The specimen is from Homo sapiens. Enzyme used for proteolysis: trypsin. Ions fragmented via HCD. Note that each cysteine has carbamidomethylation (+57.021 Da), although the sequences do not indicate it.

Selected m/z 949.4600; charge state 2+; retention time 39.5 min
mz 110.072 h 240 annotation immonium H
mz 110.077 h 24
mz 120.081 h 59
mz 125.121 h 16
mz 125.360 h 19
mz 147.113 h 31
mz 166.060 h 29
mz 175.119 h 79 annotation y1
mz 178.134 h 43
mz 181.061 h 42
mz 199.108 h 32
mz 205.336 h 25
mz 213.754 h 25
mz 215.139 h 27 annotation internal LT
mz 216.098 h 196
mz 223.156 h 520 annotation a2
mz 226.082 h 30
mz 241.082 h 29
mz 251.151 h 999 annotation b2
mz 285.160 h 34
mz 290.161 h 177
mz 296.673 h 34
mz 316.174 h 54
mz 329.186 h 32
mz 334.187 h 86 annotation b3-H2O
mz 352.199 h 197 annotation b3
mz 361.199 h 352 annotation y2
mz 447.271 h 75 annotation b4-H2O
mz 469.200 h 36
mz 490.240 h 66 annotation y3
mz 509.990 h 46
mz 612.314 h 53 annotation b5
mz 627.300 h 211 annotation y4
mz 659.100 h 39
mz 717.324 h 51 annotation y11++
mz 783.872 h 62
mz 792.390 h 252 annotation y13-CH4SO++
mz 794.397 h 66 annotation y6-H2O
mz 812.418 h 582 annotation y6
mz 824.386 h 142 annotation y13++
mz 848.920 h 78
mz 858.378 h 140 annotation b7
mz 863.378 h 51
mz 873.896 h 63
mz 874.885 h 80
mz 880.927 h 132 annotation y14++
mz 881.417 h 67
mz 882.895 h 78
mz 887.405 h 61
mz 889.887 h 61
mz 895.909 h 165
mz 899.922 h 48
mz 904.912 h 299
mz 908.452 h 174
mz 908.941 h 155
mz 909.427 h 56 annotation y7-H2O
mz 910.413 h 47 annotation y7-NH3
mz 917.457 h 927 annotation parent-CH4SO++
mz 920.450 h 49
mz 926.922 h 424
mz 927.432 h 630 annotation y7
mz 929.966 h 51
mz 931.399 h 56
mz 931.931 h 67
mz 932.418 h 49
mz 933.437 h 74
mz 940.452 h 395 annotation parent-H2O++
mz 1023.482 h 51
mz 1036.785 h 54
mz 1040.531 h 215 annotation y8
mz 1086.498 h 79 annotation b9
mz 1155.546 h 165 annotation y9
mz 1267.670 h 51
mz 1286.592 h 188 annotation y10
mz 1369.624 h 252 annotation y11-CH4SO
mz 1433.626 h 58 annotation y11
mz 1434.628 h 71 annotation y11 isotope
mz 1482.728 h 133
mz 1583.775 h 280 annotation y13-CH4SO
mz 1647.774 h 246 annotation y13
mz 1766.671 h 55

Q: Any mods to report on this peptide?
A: Yes - oxidation on M5.

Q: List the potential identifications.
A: HLTIM(ox)MDIDGKHEWR (high, 99%)